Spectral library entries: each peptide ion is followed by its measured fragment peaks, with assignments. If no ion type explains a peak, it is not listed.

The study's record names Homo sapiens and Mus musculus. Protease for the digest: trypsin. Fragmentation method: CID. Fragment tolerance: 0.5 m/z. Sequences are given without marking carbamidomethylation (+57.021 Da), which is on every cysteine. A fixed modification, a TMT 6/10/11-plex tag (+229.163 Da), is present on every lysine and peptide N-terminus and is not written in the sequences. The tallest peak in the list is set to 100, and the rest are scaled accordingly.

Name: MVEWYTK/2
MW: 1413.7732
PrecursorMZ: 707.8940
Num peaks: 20
333.32 21 a1
361.26 53 b1
376.22 30 y1
432.30 12 a2
460.26 43 b2
477.23 42 y2
589.28 100 b3
590.08 5 b3 13C
640.33 60 y3
698.67 22 precursor-H2O(2+)
747.34 4 a4
775.38 49 b4
826.43 96 y4
827.38 7 y4 13C
910.41 14 a5
937.51 21 y5-H2O
955.46 75 y5
956.64 4 y5 13C
1039.49 15 b6
1054.69 76 y6
Match probability: 0.99